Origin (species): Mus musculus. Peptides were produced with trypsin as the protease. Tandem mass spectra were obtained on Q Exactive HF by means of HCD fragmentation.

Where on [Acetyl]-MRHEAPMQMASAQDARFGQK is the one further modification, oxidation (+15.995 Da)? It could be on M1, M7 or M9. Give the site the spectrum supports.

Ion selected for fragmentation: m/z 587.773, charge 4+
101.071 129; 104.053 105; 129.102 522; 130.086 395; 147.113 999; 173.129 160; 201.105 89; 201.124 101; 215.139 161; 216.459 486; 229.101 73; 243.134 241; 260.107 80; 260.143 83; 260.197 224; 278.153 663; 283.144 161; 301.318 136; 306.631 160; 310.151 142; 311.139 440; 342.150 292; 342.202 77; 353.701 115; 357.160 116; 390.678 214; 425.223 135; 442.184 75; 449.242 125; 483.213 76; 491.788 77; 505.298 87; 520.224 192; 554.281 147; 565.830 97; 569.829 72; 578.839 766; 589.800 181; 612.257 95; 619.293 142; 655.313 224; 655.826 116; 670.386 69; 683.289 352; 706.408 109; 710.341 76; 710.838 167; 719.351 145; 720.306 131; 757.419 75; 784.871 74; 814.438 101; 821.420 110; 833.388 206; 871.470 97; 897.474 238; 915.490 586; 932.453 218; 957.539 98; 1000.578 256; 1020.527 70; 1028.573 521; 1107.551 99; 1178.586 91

M1 fits b5^2+ at 342.150, b6^2+ at 390.678 and b5 at 683.289; the alternative, M7, fails to. With the modification on M1 there is a fit to b5^2+ at 342.150, y12^2+ at 655.313 and b5 at 683.289; with it on M9 there is not. Site: M1. Peptide: [Acetyl]-M[Oxidation]RHEAPMQMASAQDARFGQK.

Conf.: 99%
Fragment annotation: 147.113: y1 | 129.102: y1-H2O | 130.086: y1-NH3 | 683.289: b5 | 342.150: b5^2+ | 655.313: y12^2+ | 932.453: y8-NH3 | 390.678: b6^2+ | 833.388: y15^2+ | 520.224: b8^2+ | 589.800: y11^2+ | 710.838: y13-NH3^2+ | 306.631: b4^2+ | 554.281: y10^2+ | 719.351: y13^2+ | 619.293: b5-CH4SO | 101.071: imm(Q) | 357.160: internal-PMQ | 353.701: y6^2+ | 821.420: y7 | 706.408: y6 | 104.053: imm(M) | 1107.551: y10 | 612.257: b4 | 1178.586: y11 | 710.341: y13-H2O^2+ | 483.213: b3 | 784.871: y14^2+ | 1020.527: y9